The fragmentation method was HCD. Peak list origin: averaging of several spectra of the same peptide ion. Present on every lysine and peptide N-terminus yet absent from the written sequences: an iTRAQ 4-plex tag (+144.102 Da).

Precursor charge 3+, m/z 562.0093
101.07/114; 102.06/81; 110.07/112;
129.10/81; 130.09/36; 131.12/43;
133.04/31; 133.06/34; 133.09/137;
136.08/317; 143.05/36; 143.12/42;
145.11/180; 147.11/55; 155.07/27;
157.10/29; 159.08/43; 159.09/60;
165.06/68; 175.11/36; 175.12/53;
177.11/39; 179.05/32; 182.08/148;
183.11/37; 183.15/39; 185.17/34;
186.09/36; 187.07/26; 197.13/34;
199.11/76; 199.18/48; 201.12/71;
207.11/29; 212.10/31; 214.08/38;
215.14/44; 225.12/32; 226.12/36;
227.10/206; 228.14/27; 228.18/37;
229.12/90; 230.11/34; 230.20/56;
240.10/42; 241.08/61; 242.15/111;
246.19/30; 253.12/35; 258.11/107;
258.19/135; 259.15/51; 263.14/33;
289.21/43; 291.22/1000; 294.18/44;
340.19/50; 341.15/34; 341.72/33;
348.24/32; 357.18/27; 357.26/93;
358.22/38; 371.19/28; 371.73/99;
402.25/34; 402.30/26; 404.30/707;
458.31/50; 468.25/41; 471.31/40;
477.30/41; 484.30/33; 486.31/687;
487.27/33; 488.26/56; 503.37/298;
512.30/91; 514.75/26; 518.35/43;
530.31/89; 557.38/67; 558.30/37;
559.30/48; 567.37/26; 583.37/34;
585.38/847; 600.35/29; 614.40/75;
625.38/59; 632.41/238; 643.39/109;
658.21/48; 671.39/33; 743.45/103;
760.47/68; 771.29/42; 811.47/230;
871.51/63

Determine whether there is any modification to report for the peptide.
No modification to report.

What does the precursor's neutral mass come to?
Taking the proton mass 1.00728 off the m/z and then multiplying by 3 gives 1683.006 Da.

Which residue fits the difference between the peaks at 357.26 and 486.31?
Peak-to-peak difference 129.05; matches glutamate (E), residue mass 129.04.

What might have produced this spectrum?
IVEVPELQEVIK
Confidence in the match: confident

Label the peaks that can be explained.
y1 (291.22), y2 (404.30), y3 (503.37), y4 (632.41), y5 (760.47), b1 (258.19), b2 (357.26), b3 (486.31), b4 (585.38), b6 (811.47), y4-H2O (614.40), y5-NH3 (743.45), y5-H2O^2+ (371.73), b4-H2O (567.37), a1 (230.20), a3 (458.31), a4 (557.38), internal VP (197.13), internal PE-CO (199.11), internal VE-CO (201.12), internal PE (227.10), internal VE (229.12), internal QE-CO (230.11), internal QE-H2O (240.10), internal LQ (242.15), internal QE (258.11), internal PEL (340.19), internal QEV (357.18), internal ELQ (371.19), internal PELQ (468.25), Imm-Q (101.07), Imm-E (102.06), cleaved tag (145.11)

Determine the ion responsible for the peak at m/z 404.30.
The peak at m/z 404.30 belongs to y2, i.e. the last 2 residues (IK), charge 1+.

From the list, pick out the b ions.
b1, b2, b3, b4 and b6.